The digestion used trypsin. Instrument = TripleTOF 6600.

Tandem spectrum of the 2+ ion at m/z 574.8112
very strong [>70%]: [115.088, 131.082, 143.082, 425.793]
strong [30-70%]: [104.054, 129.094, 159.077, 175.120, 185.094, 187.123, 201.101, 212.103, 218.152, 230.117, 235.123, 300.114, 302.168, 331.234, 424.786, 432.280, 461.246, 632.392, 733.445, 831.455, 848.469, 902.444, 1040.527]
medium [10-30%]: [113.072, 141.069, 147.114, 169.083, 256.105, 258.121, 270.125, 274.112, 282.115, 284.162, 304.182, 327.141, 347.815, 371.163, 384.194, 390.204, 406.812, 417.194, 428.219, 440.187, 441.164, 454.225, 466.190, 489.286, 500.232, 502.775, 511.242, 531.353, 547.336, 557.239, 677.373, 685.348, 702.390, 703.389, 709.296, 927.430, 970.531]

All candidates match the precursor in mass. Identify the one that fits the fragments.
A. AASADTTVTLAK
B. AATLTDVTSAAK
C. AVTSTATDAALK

A fits best.

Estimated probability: 99%
Peak annotations:
115.09 → a2+
143.08 → b2+
147.11 → y1+
212.10 → b3-H2O+
218.15 → y2+
230.12 → b3+
331.23 → y3+
432.28 → y4+
531.35 → y5+
632.39 → y6+
733.45 → y7+
831.46 → y8-NH3+
848.47 → y8+